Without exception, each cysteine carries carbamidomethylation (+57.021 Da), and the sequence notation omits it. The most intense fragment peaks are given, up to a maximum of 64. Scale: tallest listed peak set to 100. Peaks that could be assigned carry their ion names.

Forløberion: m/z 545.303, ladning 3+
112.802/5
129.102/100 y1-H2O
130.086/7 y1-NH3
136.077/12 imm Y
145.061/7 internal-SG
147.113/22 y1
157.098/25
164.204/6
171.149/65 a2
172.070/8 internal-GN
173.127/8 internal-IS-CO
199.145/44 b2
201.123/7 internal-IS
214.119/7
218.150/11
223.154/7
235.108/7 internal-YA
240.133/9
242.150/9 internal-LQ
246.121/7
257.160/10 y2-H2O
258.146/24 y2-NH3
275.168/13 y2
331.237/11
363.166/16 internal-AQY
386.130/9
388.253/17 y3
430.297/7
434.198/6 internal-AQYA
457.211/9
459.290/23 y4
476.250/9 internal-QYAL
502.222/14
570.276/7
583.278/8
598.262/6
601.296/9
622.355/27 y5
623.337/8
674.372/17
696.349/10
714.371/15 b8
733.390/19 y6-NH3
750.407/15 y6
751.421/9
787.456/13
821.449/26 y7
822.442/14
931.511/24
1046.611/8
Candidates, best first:
1. VVISGSGNVAQYALQK (prob. 0.99)
Calculated mass: 1632.8835 Da
Backbone bonds with an ion: 9 of 15
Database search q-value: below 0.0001
From protein: Glutamate dehydrogenase (gdhA, A0A0H2ZR49)
Residues: 236-251
Species: Streptococcus pneumoniae
Observed mass: 1632.887 Da
Stretches of unproven order: I3-N8
Likely interfering peptide: GVGSIEDVIAK (2+, m/z 544.30): b2 157.098, b3 214.119, y2 218.150, y4 430.297, y6 674.372, y7 787.456

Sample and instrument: The study covers Streptococcus pneumoniae TIGR4 and Streptococcus pneumoniae D39. Conditions of this sample: strain: TIGR4; genotype: wild type; material: cell lysate; extract: size-exclusion fractions 4-5, >10 kDa, SDS-PAGE band. The digesting enzyme was trypsin. Data were collected on Q Exactive HF.